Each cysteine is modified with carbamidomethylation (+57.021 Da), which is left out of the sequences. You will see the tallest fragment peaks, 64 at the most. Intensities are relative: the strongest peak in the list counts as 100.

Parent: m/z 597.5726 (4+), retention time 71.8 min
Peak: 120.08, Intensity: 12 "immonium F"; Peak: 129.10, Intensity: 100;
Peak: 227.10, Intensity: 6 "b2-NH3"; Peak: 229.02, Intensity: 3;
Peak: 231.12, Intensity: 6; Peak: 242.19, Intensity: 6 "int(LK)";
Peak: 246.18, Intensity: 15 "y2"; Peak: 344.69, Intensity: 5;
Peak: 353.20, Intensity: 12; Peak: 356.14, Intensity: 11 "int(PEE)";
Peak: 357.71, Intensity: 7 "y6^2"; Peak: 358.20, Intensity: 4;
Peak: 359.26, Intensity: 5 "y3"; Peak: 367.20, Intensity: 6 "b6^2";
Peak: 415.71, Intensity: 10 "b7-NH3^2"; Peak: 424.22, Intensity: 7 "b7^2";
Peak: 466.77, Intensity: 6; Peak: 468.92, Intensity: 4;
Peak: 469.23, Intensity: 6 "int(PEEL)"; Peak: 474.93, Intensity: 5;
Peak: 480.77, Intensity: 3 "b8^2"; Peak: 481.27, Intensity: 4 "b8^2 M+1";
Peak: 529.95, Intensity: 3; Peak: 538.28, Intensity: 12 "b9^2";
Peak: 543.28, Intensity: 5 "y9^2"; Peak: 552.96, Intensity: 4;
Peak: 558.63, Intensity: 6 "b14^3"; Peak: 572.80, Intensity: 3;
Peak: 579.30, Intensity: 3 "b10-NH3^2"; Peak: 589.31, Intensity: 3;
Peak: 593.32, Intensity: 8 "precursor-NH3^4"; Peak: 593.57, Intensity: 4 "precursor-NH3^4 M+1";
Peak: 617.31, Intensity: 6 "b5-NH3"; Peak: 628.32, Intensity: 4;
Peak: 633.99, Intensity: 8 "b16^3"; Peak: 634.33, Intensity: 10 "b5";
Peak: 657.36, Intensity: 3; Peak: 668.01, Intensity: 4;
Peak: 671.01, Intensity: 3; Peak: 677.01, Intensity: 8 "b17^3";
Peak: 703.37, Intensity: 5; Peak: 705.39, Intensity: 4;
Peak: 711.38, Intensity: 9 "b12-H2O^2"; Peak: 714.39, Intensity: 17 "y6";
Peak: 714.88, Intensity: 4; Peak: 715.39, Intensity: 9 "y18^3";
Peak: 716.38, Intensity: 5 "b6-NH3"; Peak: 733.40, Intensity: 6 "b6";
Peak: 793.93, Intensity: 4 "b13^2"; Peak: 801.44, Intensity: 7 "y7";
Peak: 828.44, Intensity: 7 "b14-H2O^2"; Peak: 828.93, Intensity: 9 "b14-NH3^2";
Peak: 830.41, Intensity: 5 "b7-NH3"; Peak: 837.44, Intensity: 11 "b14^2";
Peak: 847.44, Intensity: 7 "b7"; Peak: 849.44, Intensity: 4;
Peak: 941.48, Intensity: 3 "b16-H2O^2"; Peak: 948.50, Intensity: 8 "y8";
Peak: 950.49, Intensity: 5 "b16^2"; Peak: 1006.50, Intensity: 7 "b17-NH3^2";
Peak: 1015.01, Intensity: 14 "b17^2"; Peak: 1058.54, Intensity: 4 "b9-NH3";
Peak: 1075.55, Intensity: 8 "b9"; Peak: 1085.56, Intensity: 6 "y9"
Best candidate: KDRFSVNLDVKHFSPEELKV (99%)
Modifications: none; Theoretical neutral mass: 2386.2645 Da; Mass error: -1.3 ppm; Matched intensity: 62%; Bond coverage: 13 of 19; Source protein: Alpha-crystallin B chain (CRYAB, P02511); Protein's organism: Homo sapiens; Measured neutral mass: 2386.261 Da; Order taken from the database: K1-D2, R3-S5, V10-K11, P15-E16, K19-V20

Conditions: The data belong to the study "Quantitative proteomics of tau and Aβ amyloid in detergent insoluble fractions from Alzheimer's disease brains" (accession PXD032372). The sample material stems from Homo sapiens. Experimental condition: material: frontal cortex; clinical group: Alzheimer's disease. The proteins were cleaved with Lys-N. Fragmentation: HCD; instrument: Orbitrap Eclipse.